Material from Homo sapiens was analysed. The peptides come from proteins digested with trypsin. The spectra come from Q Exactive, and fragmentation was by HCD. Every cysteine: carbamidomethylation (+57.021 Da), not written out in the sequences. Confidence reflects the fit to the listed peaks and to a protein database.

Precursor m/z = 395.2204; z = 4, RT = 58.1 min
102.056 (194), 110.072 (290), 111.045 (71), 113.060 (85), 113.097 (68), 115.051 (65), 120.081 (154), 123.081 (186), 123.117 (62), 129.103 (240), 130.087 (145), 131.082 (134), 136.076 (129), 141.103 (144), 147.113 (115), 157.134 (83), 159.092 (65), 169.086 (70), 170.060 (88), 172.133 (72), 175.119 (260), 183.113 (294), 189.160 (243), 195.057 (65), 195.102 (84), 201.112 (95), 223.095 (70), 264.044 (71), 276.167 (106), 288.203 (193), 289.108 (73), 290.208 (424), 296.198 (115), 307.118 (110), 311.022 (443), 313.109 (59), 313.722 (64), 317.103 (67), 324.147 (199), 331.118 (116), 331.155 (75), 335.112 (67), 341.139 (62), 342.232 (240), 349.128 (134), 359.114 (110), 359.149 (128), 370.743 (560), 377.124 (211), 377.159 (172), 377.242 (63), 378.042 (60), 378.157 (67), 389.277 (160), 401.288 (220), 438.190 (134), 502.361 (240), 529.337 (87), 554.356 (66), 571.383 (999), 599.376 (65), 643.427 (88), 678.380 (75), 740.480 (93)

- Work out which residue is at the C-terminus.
  Arginine, R.

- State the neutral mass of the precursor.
  Neutral mass = 4 × (m/z − 1.00728) = 1576.852 Da.

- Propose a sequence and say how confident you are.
  1. WHNLESAPK[GG]ILR [99%]

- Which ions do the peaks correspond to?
  imm E at 102.06 | imm H at 110.07 | imm W at 159.09 | y1+ at 175.12 | y2+ at 288.20 | b2+ at 324.15 | y5++ at 370.74 | y3+ at 401.29 | b3+ at 438.19 | y4+ at 643.43 | y5+ at 740.48

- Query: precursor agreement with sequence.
  Theory gives m/z 395.2191; the error is then +3.2 ppm.

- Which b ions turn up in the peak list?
  b2 and b3.

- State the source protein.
  Kelch-like protein 11 (KLHL11, Q9NVR0), residues 481 to 492.